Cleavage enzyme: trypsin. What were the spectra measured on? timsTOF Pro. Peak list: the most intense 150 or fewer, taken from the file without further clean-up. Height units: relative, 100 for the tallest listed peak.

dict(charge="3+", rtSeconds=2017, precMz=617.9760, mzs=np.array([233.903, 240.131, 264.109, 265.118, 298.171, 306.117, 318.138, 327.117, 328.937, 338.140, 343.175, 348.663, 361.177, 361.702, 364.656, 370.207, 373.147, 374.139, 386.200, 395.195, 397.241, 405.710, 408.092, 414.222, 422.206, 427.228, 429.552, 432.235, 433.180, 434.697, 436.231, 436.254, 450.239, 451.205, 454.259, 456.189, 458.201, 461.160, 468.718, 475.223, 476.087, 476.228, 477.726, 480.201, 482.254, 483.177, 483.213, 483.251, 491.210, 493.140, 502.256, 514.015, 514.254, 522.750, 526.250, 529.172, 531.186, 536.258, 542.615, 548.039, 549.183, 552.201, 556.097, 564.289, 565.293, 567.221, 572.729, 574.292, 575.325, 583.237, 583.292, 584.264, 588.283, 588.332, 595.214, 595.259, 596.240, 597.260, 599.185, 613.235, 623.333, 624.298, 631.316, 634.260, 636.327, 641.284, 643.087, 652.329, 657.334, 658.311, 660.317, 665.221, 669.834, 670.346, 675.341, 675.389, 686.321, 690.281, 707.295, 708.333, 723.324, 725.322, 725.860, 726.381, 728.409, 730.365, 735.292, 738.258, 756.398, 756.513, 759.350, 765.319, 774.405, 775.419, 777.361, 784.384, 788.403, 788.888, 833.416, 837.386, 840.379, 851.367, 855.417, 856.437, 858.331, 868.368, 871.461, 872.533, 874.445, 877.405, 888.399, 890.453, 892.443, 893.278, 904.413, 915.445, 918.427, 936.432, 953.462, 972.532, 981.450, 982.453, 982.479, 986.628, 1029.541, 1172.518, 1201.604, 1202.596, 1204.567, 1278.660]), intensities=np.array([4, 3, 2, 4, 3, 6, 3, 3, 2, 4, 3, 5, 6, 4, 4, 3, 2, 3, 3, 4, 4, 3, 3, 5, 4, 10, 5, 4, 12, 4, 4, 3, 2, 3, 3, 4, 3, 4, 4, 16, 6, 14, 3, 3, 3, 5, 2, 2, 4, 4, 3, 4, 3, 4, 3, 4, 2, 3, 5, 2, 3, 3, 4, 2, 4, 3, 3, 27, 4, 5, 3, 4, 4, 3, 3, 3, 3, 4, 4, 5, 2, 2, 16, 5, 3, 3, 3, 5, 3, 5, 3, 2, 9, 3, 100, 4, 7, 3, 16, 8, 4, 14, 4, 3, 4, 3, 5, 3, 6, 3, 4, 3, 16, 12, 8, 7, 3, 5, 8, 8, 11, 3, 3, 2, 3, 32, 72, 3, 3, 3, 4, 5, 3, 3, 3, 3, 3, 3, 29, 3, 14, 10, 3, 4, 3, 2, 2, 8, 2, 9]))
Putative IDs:
1) GSIQQHGC(+57.02)LPVTVNEGR: secure, 99%
Modifications: carbamidomethylation on C8 | Precursor mass error: +0.2 ppm | Share of listed intensity explained: 46% | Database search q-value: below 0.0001
Fragment matches:
675.341: y6
871.461: y8
868.368: b8
953.462: a9
574.292: y5
475.223: y4
774.405: y7
981.450: b9
840.379: a8
427.228: y8-H2O 2+
982.453: b9 M+1
669.834: y12 2+
708.333: b7
361.177: y3
756.398: y7-H2O
658.311: y6-NH3
788.888: y14-H2O 2+
483.177: int QHGC(+57.02)
397.241: int PVTV
436.231: y8 2+
434.697: b8 2+
458.201: y4-NH3
514.254: b5
240.131: b3-H2O
343.175: y3-H2O
370.207: int IQQ
386.200: b4
657.334: y6-H2O
451.205: int QQHG
1201.604: y11